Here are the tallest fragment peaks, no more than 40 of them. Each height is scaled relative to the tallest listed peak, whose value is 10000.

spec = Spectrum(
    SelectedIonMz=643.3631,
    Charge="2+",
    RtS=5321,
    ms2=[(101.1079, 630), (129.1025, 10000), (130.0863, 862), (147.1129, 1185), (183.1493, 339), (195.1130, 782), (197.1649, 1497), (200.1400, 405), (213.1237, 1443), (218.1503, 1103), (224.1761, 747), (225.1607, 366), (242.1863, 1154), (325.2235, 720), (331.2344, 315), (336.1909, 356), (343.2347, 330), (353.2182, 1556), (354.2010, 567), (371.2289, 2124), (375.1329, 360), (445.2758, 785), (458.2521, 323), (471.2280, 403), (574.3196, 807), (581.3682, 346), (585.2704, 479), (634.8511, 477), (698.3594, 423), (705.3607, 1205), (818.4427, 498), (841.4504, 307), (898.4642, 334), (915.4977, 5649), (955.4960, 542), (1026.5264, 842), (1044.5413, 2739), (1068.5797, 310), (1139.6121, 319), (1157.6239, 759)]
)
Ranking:
  KIEPIMENLAK (99%)
Modified residues: none
Elemental formula: C57H100N14O17S
Theoretical neutral mass: 1284.7112 Da
Matched intensity: 88%
Bonds covered: 10 of 10
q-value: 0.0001
Annotated peaks: 101.11 (a1), 129.10 (y1-H2O), 130.09 (y1-NH3), 147.11 (y1), 200.14 (y2-H2O), 218.15 (y2), 224.18 (b2-H2O), 225.16 (b2-NH3), 242.19 (b2), 331.23 (y3), 343.23 (a3), 353.22 (b3-H2O), 354.20 (b3-NH3), 371.23 (b3), 375.13 (int. MEN), 445.28 (y4), 458.25 (y8 2+), 471.23 (int. EPIM), 574.32 (y5), 581.37 (b5), 585.27 (int. PIMEN), 634.85 (p-NH3 2+), 698.36 (int. PIMENL), 705.36 (y6), 818.44 (y7), 841.45 (b7), 898.46 (y8-NH3), 915.50 (y8), 955.50 (b8), 1026.53 (y9-H2O), 1044.54 (y9), 1068.58 (b9), 1139.61 (b10), 1157.62 (y10)

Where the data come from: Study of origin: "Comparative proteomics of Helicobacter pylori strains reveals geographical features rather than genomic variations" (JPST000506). The protease here was trypsin.